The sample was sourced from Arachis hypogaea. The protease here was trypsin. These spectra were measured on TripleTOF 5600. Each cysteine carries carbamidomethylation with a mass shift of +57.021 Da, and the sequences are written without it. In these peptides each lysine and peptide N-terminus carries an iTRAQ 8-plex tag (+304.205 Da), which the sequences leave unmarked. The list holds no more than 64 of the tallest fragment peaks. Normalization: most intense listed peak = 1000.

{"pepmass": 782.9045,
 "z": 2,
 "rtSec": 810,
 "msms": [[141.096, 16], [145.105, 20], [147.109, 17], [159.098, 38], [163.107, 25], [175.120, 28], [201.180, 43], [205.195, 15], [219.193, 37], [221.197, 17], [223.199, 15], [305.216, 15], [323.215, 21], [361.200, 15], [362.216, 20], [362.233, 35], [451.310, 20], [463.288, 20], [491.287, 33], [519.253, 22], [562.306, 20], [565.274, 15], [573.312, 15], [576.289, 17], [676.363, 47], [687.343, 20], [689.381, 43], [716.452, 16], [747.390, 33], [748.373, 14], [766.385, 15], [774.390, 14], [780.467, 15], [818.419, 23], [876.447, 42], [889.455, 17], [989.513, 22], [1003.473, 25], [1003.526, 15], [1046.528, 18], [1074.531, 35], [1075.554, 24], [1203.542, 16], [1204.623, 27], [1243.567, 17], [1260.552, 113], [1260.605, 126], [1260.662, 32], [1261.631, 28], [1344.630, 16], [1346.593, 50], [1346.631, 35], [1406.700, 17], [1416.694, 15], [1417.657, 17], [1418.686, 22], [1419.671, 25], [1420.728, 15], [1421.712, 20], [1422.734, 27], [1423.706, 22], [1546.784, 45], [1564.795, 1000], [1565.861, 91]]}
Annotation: 175.120 (y1); 361.200 (y2); 576.289 (y5); 689.381 (y6); 818.419 (y7); 889.455 (y8); 1074.531 (y10); 362.233 (b1); 562.306 (b3); 676.363 (b4); 747.390 (b5); 876.447 (b6); 989.513 (b7); 1046.528 (b8); 1204.623 (b10); 463.288 (a2); 774.390 (parent-NH3(2+))
Ranked matches:
  GEANAEIGGTWR (confident, 99%)
Backbone bonds with an ion: 10 of 11
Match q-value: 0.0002
Precursor neutral mass: 1563.794 Da
Residues whose order the peaks leave open: G9-T10